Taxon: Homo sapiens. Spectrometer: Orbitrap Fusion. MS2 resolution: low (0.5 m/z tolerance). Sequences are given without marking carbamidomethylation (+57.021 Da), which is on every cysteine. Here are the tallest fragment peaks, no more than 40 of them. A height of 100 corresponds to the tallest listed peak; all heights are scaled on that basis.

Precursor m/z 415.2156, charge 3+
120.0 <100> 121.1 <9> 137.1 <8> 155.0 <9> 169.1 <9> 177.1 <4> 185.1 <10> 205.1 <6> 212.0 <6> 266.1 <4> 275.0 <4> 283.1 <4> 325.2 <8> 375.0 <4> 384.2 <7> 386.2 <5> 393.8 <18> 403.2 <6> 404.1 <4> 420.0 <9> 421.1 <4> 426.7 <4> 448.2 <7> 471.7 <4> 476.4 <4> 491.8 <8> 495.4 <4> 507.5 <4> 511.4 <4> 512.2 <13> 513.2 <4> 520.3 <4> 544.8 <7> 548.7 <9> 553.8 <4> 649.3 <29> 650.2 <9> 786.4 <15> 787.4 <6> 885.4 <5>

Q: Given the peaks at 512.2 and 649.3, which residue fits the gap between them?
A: The difference is 137.1, which corresponds to histidine (H), residue mass 137.1.

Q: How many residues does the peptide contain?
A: A total of 11 residues.

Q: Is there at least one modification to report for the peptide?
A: Yes: a heavy SILAC label on R11.

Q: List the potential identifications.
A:
- FGGPVHHQAQR(+10) (very high, 99%)

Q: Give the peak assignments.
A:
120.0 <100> [immonium F] 121.1 <9> [unassigned] 137.1 <8> [unassigned] 155.0 <9> [unassigned] 169.1 <9> [unassigned] 177.1 <4> [a2] 185.1 <10> [y1] 205.1 <6> [b2] 212.0 <6> [unassigned] 266.1 <4> [unassigned] 275.0 <4> [unassigned] 283.1 <4> [unassigned] 325.2 <8> [y5++] 375.0 <4> [unassigned] 384.2 <7> [y3] 386.2 <5> [unassigned] 393.8 <18> [y6++] 403.2 <6> [unassigned] 404.1 <4> [unassigned] 420.0 <9> [unassigned] 421.1 <4> [unassigned] 426.7 <4> [unassigned] 448.2 <7> [unassigned] 471.7 <4> [unassigned] 476.4 <4> [unassigned] 491.8 <8> [y8++] 495.4 <4> [unassigned] 507.5 <4> [unassigned] 511.4 <4> [unassigned] 512.2 <13> [y4] 513.2 <4> [y4 iso1] 520.3 <4> [y9++] 544.8 <7> [unassigned] 548.7 <9> [y10++] 553.8 <4> [unassigned] 649.3 <29> [y5] 650.2 <9> [y5 iso1] 786.4 <15> [y6] 787.4 <6> [y6 iso1] 885.4 <5> [y7]

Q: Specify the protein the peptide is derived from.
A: ELAV-like protein 1 (ELAVL1, Q15717), residues 207 to 217.

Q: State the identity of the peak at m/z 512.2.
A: m/z 512.2, ion y4, the last 4 residues (QAQR), charge 1+.